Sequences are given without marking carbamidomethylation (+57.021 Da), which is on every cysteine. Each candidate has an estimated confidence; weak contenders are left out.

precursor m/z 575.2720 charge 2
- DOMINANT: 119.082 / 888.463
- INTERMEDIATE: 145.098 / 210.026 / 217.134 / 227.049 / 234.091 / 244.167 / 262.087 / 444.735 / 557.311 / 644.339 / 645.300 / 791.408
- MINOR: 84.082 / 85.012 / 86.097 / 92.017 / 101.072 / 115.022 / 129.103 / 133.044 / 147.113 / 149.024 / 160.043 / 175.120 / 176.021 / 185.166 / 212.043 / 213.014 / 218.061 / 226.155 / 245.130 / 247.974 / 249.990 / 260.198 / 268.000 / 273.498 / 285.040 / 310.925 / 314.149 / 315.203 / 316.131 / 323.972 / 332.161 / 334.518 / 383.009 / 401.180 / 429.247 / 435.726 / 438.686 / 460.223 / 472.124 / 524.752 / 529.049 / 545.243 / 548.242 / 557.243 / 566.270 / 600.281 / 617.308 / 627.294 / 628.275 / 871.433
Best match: TCPFSGANAPK
ID confidence: high
Formula: C49H76N14O16S | Theoretical neutral mass: 1148.5284 Da | Error: +0.9 ppm | Backbone bonds with an ion: 9 of 10
Explained peaks: y9 (888.463); b2 (262.087); y9^2+ (444.735); y7 (644.339); a2 (234.091); int(PF-CO) (217.134); y8 (791.408); y2 (244.167); y6 (557.311); int(PF) (245.130); y1-H2O (129.103); y9-H2O^2+ (435.726); y1 (147.113); y9-NH3 (871.433); y4 (429.247); y10^2+ (524.752); int(PFS) (332.161); precursor-H2O^2+ (566.270); y3 (315.203); immonium C(cam) (133.044); int(GANA) (314.149); immonium K-NH3 (84.082); y2-H2O (226.155); int(PFSGA) (460.223)

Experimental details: Proteolytic enzyme: trypsin. Instrument used: Q Exactive.